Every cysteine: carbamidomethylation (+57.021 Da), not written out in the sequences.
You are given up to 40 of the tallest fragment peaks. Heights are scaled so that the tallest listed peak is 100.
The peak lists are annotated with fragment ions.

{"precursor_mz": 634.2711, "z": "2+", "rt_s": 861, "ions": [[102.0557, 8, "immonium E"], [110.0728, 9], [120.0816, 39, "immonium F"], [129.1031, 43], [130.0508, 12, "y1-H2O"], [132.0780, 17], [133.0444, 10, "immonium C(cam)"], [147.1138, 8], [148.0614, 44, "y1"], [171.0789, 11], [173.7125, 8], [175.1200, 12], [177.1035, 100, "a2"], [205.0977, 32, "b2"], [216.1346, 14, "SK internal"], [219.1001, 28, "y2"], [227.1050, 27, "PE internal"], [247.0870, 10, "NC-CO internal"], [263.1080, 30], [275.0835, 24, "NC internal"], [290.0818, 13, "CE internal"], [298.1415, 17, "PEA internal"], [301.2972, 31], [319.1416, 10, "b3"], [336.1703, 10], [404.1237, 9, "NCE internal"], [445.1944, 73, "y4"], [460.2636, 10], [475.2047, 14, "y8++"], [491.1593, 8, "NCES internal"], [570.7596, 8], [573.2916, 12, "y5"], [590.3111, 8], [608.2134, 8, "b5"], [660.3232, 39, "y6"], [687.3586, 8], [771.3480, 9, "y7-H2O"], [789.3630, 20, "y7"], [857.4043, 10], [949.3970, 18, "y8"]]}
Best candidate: GFNCESKPEAE
P(correct): 0.99
Also possible: -
Elemental formula: C52H78N14O21S | Calculated monoisotopic mass: 1266.5187 Da | Mass error: +7.1 ppm | Explained intensity: 73% | Cleavages seen: 8 of 10 | Protein: Fibronectin (FN1, P02751) | Residues: 84-94 | Cleavage: one end was not made by the enzyme | Order not shown by the fragments: G1-F2, P8-E9

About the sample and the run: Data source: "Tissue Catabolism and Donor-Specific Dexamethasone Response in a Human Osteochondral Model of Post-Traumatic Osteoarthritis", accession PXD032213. Sampled organism(s): Homo sapiens. The peptides result from digestion with trypsin. Instrument: Q Exactive HF-X; fragmentation: HCD.